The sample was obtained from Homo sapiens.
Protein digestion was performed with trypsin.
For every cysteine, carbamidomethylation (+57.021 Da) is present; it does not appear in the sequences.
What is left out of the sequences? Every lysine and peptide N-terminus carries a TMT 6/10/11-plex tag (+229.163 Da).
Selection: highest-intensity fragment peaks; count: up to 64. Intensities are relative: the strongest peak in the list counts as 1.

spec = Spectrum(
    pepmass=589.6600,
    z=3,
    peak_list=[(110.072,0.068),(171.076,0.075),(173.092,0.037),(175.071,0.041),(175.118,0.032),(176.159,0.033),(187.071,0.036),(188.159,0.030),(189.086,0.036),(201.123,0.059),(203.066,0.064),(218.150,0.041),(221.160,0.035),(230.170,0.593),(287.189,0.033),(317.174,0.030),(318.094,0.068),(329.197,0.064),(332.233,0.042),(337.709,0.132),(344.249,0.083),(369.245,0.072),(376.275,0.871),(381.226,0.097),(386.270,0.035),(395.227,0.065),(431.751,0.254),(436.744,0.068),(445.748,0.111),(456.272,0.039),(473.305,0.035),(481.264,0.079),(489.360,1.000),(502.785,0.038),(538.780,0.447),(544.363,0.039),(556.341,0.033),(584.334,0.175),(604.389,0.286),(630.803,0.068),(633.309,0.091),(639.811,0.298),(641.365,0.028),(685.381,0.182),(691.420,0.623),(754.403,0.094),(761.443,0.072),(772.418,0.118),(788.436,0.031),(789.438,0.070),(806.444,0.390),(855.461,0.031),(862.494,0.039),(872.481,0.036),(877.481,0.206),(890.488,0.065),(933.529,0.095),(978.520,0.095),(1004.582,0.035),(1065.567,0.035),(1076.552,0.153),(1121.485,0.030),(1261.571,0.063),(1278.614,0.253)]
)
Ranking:
1. RSQTSTADSDLK	99%
Modified residues: only the fixed ones | Matched intensity: 81% | Neutral mass: 1765.958 Da | Order not fixed by the main ion series: Q3-T4
Explained peaks:
| m/z | ion |
|---|---|
| 171.076 | int(TS-H2O) |
| 173.092 | int(TA) |
| 175.071 | int(DS-CO) |
| 187.071 | int(AD) |
| 189.086 | int(TS) |
| 203.066 | int(DS) |
| 230.170 | intact tag |
| 318.094 | int(DSD) |
| 376.275 | y1 |
| 386.270 | b1 |
| 395.227 | b5²⁺ |
| 436.744 | b6-H2O²⁺ |
| 445.748 | b6²⁺ |
| 456.272 | b2-NH3 |
| 473.305 | b2 |
| 481.264 | b7²⁺ |
| 489.360 | y2 |
| 538.780 | b8²⁺ |
| 584.334 | b3-NH3 |
| 604.389 | y3 |
| 630.803 | b10-H2O²⁺ |
| 639.811 | b10²⁺ |
| 685.381 | b4-NH3 |
| 691.420 | y4 |
| 761.443 | a5 |
| 772.418 | b5-NH3 |
| 788.436 | y5-H2O |
| 789.438 | b5 |
| 806.444 | y5 |
| 862.494 | a6 |
| 872.481 | b6-H2O |
| 877.481 | y6 |
| 890.488 | b6 |
| 978.520 | y7 |
| 1065.567 | y8 |
| 1076.552 | b8 |
| 1261.571 | b10-NH3 |
| 1278.614 | b10 |